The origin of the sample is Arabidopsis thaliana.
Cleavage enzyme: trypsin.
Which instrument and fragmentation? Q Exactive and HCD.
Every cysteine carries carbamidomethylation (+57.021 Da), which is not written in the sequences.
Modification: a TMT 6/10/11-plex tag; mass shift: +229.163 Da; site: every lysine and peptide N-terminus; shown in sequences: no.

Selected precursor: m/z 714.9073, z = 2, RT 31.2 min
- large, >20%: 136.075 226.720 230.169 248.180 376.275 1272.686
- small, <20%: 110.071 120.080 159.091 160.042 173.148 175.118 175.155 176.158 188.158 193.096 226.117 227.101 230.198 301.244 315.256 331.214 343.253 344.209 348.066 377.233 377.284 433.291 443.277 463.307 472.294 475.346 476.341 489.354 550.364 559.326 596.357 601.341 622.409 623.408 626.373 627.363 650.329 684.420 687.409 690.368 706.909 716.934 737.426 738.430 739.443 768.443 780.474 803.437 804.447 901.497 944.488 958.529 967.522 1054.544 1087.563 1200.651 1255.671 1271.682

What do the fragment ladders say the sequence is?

Precursor m/z 714.9073, charge 2+, neutral mass 1427.800 Da.

y series, read from the C-terminus, starting from water plus a proton (19.018):
y1 376.275: +357.257 = K(+229.16)
y2 463.307: +87.032 = S
y3 626.373: +163.066 = Y
y4 739.443: +113.070 = L/I
Final y -> MH+: 689.36 = an unassigned stretch

b ions: N-terminus first, starting mass one proton (1.007):
b1 343.253: +342.246 = L/I with the terminal +229.16
b2 472.294: +129.041 = E
b3 559.326: +87.032 = S
b4 690.368: +131.042 = M

LESMLYSK, calculated mass 1427.810 Da, is the peptide that was matched. The steps do not tell L from I, so the letters chosen there are not shown by the ladders.

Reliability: 0.99
Peak identities:
376.28: y1
463.31: y2
626.37: y3
739.44: y4
343.25: b1
472.29: b2
559.33: b3
690.37: b4
315.26: a1
136.08: immonium Y
230.17: intact tag
377.28: y1 isotope